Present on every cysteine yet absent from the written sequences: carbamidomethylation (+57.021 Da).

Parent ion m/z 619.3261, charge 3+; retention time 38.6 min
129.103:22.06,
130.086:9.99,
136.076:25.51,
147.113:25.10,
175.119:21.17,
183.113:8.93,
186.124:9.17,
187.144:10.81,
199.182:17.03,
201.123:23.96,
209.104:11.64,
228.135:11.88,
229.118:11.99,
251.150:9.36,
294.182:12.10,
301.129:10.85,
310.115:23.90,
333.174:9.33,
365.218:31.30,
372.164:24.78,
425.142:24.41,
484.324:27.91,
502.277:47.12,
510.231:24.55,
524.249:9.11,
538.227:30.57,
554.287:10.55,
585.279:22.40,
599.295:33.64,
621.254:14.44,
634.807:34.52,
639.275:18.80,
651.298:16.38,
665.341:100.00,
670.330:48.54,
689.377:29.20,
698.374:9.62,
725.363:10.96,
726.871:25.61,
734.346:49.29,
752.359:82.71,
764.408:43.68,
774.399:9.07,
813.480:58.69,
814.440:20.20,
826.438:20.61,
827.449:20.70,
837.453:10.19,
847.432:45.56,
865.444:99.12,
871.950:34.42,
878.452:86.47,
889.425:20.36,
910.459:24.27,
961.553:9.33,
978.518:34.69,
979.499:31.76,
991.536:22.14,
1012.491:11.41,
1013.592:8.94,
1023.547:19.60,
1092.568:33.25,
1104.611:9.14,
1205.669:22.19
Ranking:
  IDGDHLTLLNVYHAFK	confident, 99%
Modifications: none
Elemental formula: C86H130N22O24
Calculated monoisotopic mass: 1854.9628 Da
Share of listed intensity explained: 64%
Cleavages seen: 13 of 15
Protein: ATP-dependent RNA helicase DHX15 (DHX15, O43143)
Observed mass: 1854.956 Da
Stretches of unproven order: G3-H5
Annotated peaks: 129.10 y1-18, 130.09 y1-17, 136.08 immonium Y, 147.11 y1, 183.11 y3^2, 201.12 a2, 209.10 HA internal, 228.14 LN internal, 229.12 b2, 251.15 HL internal, 294.18 y2, 301.13 YH internal, 310.12 GDH internal, 333.17 y5^2, 365.22 y3, 372.16 YHA internal, 425.14 DGDH internal, 502.28 y4, 510.23 a5, 538.23 b5, 665.34 y5, 734.35 b7-18, 752.36 b7, 764.41 y6, 814.44 y14^2, 847.43 b8-18, 865.44 b8, 871.95 y15^2, 878.45 y7, 978.52 b9, 991.54 y8, 1092.57 b10, 1104.61 y9, 1205.67 y10

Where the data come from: The sample originates from Homo sapiens. The sample: run type: fraction series; strain: Hep3B; material: cells; health: hepatocellular carcinoma; method: Q Exactive, data-dependent LC-MS/MS; fraction: fraction 15. Fragmentation used: HCD.